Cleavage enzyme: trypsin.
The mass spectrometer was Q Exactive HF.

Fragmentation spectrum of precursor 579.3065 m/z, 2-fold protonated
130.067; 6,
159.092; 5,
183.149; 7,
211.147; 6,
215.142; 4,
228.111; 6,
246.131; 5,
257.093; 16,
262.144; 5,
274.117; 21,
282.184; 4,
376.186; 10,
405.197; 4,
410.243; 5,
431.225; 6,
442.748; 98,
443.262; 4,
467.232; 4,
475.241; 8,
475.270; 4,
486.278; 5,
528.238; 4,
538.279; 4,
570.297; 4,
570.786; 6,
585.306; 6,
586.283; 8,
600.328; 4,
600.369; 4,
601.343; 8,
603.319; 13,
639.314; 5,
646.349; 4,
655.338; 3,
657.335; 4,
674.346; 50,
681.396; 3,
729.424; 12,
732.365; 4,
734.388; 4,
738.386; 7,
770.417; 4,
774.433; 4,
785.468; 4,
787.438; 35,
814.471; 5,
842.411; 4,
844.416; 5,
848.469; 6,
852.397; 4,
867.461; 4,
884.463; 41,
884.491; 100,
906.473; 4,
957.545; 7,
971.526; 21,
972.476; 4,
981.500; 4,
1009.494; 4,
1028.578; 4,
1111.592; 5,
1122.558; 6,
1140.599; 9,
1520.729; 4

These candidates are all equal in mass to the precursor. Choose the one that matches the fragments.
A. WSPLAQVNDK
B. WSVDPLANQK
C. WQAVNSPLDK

Candidate A: WSPLAQVNDK. Tally of matched b and y ions: 9 for A, 4 for B and 2 for C.

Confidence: very high, 99%
Peak identities:
262.144,y2
376.186,y3
603.319,y5
674.346,y6
787.438,y7
884.491,y8
442.748,y8²⁺
971.526,y9
274.117,b2
585.306,y5-H2O
586.283,y5-NH3
657.335,y6-NH3
770.417,y7-NH3
867.461,y8-NH3
570.297,precursor-H2O²⁺
570.786,precursor-NH3²⁺
183.149,PL-CO internal
211.147,PL internal
282.184,PLA internal
410.243,PLAQ internal
159.092,immonium W